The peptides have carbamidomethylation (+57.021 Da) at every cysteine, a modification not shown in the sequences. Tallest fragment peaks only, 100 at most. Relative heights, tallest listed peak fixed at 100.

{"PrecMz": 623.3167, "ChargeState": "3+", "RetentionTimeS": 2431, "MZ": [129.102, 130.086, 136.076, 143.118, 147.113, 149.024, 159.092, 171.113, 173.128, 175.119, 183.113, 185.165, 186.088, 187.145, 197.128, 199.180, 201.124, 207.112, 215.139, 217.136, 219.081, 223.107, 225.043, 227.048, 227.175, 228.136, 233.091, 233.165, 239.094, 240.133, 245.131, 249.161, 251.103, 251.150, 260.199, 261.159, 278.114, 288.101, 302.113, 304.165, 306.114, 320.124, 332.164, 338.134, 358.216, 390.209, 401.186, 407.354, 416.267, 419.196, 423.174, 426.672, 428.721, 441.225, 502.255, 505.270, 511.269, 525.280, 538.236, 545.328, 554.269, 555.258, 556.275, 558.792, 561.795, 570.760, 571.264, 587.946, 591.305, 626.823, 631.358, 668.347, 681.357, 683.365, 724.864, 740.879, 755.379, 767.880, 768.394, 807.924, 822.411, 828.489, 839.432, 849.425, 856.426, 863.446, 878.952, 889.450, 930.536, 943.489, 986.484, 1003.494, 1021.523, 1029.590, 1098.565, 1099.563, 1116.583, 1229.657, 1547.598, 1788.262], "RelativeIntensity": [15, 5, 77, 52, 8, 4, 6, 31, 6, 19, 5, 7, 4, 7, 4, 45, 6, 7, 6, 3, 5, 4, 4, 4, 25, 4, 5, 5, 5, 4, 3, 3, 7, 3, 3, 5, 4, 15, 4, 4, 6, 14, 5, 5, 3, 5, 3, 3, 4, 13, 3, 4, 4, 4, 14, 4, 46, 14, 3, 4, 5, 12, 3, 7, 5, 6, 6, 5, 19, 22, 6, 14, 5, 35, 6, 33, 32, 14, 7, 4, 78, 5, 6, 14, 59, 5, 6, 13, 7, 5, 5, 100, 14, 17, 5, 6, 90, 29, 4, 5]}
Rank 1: VAYSSMILFTSLNHER
Probability correct: 99%
Mods: none; Elemental formula: C83H130N22O25S; Precursor error: -0.8 ppm; Share of listed intensity explained: 60%; Bonds covered: 12 of 15; Protein's organism: Homo sapiens; Observed mass: 1866.928 Da
Explained peaks: 175.12: y_1 | 304.17: y_2 | 441.23: y_3 | 555.26: y_4 | 668.35: y_5 | 755.38: y_6 | 856.43: y_7 | 428.72: y_7^2 | 1003.49: y_8 | 502.26: y_8^2 | 1116.58: y_9 | 558.79: y_9^2 | 1229.66: y_10 | 767.88: y_13^2 | 849.43: y_14^2 | 171.11: b_2 | 538.24: y_4-17 | 986.48: y_8-17 | 1098.57: y_9-18 | 1099.56: y_9-17 | 143.12: a_2 | 173.13: internal SL-28 | 183.11: internal SL-18 | 199.18: internal IL-28 | 201.12: internal SL | 217.14: internal MI-28 | 219.08: internal SM | 223.11: internal YS-28 | 227.18: internal IL | 228.14: internal LN | 233.09: internal YS-18 | 233.17: internal LF-28 | 245.13: internal MI | 251.10: internal YS | 261.16: internal LF | 288.10: internal SSM-18 | 306.11: internal SSM | 320.12: internal YSS-18 | 332.16: internal SMI | 338.13: internal YSS | 358.22: internal MIL | 419.20: internal SSMI | 136.08: immonium Y

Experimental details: Sample organism: Homo sapiens. Experimental condition: run type: fraction series; strain: Hep3B; material: cells; health: hepatocellular carcinoma; method: Q Exactive, data-dependent LC-MS/MS; fraction: fraction 19. The fragments were produced by HCD.